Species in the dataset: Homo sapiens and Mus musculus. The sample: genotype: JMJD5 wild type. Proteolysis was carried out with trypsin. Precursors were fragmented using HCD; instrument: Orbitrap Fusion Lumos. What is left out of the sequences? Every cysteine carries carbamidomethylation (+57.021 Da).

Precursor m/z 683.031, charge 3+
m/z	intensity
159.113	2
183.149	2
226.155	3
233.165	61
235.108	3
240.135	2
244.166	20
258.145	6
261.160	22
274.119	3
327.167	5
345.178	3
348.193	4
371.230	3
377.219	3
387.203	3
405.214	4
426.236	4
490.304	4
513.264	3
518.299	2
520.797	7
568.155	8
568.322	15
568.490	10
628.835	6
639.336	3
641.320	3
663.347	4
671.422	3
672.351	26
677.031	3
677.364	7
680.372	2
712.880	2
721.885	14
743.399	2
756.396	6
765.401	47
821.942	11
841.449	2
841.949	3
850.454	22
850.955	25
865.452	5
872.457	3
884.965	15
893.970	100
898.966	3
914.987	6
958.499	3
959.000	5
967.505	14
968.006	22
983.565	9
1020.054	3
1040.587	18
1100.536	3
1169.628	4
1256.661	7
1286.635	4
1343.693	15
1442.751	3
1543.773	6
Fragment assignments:
244.166	y2
671.422	y6
983.565	y9
1040.587	y10
520.797	y10++
1169.628	y11
1256.661	y12
628.835	y12++
1343.693	y13
672.351	y13++
1442.751	y14
721.885	y14++
765.401	y15++
821.942	y16++
850.454	y17++
893.970	y18++
967.505	y19++
261.160	b2
348.193	b3
405.214	b4
518.299	b5
226.155	y2-H2O
663.347	y13-H2O++
712.880	y14-H2O++
756.396	y15-H2O++
841.449	y17-H2O++
884.965	y18-H2O++
958.499	y19-H2O++
959.000	y19-NH3++
387.203	b4-H2O
233.165	a2
377.219	a4
490.304	a5
677.031	precursor-H2O+++
677.364	precursor-NH3+++
235.108	FS internal
240.135	SGL-H2O internal
258.145	SGL internal
345.178	SGLS internal
841.949	y17-H2O++ 13C
850.955	y17++ 13C
968.006	y19++ 13C
Hits:
1. LFSGLSVSSEGPSQRLGTPK, 99%
Elemental formula: C89H147N25O30; Explained intensity: 85%; Bonds covered: 13 of 19; Protein match: Disks large-associated protein 5 (DLGAP5, Q15398); Protein positions: 622-641; Protein's organism: Homo sapiens; Neutral mass: 2046.071 Da